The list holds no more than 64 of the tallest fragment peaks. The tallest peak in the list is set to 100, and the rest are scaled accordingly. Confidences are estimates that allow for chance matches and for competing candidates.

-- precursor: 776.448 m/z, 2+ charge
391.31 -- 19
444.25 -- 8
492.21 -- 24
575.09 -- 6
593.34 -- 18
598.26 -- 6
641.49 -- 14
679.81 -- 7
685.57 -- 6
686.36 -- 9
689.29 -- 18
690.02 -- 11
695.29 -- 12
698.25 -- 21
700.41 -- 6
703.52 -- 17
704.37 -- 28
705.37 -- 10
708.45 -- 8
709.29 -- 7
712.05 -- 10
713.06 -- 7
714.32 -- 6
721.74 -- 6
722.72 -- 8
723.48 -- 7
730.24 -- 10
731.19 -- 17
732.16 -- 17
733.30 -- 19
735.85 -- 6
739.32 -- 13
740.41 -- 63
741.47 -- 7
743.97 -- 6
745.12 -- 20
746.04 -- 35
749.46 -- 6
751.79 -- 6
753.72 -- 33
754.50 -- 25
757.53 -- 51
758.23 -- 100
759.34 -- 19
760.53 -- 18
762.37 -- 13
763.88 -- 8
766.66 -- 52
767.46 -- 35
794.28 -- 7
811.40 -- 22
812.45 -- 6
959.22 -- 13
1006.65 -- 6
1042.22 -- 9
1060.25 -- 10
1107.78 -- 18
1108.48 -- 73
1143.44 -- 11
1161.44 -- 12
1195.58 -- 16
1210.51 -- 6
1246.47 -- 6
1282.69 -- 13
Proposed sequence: GVLSSPSLAFTTPIR(+6.02)
How sure: confident, 99%
Chemical formula: C64[13C]6H116N18O21
Theoretical neutral mass: 1550.8764 Da
Bond coverage: 9 of 14
From protein: Nucleoporin NUP35 (Nup35, Q8R4R6)
Protein positions: 254-268
Species: Mus musculus
Explained peaks:
mz,ion
391.31,y3 +PIR(+6.02)
492.21,y4 +T
593.34,y5 +T
740.41,y6 +F
811.40,y7 +A
1108.48,y10 +PSL
1195.58,y11 +S
598.26,y11^2
1282.69,y12 +S
698.25,y13^2 +L
444.25,b5
1161.44,b12
1143.44,b12-18

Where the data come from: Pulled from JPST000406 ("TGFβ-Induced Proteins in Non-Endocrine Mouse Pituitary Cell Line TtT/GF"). Sample origin: Mus musculus. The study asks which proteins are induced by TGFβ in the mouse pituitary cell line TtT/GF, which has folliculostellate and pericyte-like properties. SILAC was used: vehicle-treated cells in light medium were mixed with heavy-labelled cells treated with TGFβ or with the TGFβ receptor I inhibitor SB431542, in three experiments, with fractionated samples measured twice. Sample details: strain: TtT/GF; material: cultured cells; silac mix: vehicle (light) and SB431542 TGFβ receptor I inhibitor (heavy); fraction: fraction 22. Protease for the digest: trypsin. Note that the instrument was LTQ Orbitrap. Fragment m/z values are accurate only to about 0.5.